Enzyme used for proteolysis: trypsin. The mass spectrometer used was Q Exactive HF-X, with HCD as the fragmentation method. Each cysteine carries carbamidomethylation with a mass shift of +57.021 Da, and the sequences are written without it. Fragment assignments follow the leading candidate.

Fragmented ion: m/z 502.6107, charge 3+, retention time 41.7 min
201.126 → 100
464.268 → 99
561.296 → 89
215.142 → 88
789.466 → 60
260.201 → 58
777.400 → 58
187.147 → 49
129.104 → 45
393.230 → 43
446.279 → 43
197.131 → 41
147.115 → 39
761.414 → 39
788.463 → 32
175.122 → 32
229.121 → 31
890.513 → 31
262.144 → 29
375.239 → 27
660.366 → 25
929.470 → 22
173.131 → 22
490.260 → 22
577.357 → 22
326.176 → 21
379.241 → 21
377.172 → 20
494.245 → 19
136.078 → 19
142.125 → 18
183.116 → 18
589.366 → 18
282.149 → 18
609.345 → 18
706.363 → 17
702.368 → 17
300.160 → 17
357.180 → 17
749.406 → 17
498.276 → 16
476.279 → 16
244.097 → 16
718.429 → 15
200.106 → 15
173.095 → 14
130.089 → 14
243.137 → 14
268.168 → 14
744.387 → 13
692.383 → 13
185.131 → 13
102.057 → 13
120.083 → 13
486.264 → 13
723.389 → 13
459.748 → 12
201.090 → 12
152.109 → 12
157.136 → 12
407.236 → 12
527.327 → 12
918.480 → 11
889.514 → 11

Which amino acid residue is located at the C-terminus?
Arginine [R].

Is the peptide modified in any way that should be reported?
No reportable modification.

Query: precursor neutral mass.
1504.810 Da, where the mass equals 3 times (m/z − 1.00728).

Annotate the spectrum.
175.122: y(1), 393.230: y(3), 464.268: y(4), 577.357: y(5), 692.383: y(6), 749.406: y(7), 527.327: b(5), 929.470: b(9), 102.057: immonium E, 120.083: immonium F

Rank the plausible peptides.
- VKEAVETGDIAAFR [99%]
Probable second peptide in the scan: LTAQITDLK (2+), giving 147.115: y(1), 215.142: b(2), 260.201: y(2), 476.279: y(4), 589.366: y(5), 788.463: y(7), 889.514: y(8)